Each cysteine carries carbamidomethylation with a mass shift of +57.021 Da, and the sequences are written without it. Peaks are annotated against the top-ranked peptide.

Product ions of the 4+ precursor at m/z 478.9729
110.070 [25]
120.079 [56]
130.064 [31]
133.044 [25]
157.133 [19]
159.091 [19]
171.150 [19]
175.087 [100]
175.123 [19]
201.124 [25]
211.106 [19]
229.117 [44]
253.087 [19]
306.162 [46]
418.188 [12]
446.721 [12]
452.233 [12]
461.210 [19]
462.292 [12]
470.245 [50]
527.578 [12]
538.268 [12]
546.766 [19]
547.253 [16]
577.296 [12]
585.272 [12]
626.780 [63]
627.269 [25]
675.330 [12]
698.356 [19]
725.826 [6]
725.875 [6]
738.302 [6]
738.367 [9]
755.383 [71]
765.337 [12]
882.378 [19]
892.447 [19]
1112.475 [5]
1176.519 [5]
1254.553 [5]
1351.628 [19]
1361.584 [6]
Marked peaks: y4+ at 470.245, y5+ at 585.272, y6+ at 698.356, y7+ at 755.383, y8+ at 892.447, y8++ at 446.721, y10++ at 546.766, y11++ at 626.780, y11+++ at 418.188, y12+ at 1351.628, b13+++ at 527.578, y4-H2O+ at 452.233, y7-NH3+ at 738.367, a2+ at 306.162, EV-CO internal at 201.124, EV internal at 229.117, imm H at 110.070, imm F at 120.079, imm C(cam) at 133.044, imm W at 159.091
Plausible peptides:
- FWEVVCAEHGIDHTGR [99%]
Mods: only the fixed ones | Calculated monoisotopic mass: 1911.8686 Da | Error: -3.2 ppm | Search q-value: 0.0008 | From protein: Tubulin beta chain (LOC101497443, A0A1S2YM01) | Organism: Cicer arietinum | Neutral mass: 1911.862 Da

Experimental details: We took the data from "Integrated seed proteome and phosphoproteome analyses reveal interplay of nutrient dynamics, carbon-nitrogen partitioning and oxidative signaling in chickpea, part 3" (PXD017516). This sample is of Cicer arietinum origin. Proteolytic enzyme: trypsin. The instrument in this experiment was TripleTOF 6600.